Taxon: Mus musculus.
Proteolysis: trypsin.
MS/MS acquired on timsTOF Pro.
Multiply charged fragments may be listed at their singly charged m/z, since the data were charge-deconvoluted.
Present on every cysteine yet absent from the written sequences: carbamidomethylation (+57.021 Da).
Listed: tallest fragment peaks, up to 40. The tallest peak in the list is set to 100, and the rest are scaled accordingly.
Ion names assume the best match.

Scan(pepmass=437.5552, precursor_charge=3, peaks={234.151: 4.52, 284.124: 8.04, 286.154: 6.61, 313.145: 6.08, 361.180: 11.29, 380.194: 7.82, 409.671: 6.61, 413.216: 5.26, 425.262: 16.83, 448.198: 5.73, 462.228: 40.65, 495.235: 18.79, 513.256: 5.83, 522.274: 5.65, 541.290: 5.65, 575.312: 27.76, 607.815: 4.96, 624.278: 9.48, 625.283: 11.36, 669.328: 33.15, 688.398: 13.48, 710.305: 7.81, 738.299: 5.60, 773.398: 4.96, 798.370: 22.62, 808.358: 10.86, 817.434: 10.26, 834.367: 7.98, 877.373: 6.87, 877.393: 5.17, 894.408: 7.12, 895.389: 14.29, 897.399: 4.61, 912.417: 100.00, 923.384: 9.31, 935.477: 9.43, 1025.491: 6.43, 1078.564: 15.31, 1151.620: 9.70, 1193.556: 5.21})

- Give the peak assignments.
  * 425.262 = y3 +HLR
* 669.328 = y5 +ED
* 798.370 = y6 +E
* 912.417 = y7 +N
* 1025.491 = y8 +I
* 513.256 = y8²⁺
* 286.154 = b2 +VW
* 522.274 = y4-H2O
* 894.408 = y7-H2O
* 895.389 = y7-NH3
* 448.198 = y7-NH3²⁺
* 1193.556 = y9-H2O

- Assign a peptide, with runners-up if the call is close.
  - VWINEEDHLR (0.99)